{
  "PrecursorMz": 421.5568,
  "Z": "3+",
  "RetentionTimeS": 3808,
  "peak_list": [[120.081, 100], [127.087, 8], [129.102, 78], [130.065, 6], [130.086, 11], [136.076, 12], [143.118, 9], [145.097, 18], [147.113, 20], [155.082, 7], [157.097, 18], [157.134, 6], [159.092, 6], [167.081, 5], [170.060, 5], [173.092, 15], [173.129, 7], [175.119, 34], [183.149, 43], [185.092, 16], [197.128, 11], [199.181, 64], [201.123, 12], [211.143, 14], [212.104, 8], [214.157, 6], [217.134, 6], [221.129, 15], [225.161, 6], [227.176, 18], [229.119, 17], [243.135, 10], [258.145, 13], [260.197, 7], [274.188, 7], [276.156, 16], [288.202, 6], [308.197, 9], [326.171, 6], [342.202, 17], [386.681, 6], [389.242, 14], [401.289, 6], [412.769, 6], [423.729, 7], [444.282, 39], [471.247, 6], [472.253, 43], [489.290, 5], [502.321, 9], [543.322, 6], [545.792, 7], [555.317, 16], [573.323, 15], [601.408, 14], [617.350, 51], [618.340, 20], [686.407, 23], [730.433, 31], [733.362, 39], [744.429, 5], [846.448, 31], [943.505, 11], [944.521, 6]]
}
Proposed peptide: ATFPLDEWKR, very high
Modified residues: none; Formula: C59H87N15O16; Theoretical neutral mass: 1261.6455 Da; Matched intensity: 32%; Bond coverage: 7 of 9; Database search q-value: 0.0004; Precursor neutral mass: 1261.649 Da; Order not shown by the fragments: A1-T2, W8-K9
Peak annotations:
175.119	y1
489.290	y3
618.340	y4
733.362	y5
846.448	y6
423.729	y6²⁺
943.505	y7
472.253	y7²⁺
545.792	y8²⁺
173.092	b2
155.082	b2-H2O
145.097	a2
326.171	internal PLD
120.081	Imm-F
159.092	Imm-W

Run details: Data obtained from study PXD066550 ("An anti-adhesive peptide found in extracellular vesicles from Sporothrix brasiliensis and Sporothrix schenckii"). Organism(s): Sporothrix sp. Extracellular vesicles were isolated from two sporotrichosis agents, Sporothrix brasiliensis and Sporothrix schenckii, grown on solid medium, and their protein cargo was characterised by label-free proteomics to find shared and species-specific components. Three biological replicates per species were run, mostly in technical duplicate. EVs lyophilized, bead-lysed in 8 M urea, reduced (DTT), alkylated (iodoacetamide), trypsin-digested, stage-tip desalted; nanoLC C18 90-min gradient on Orbitrap Exploris 480, DDA with HCD. Protease for the digest: trypsin. Instrument used: Orbitrap Exploris 480. Fragmentation used: HCD.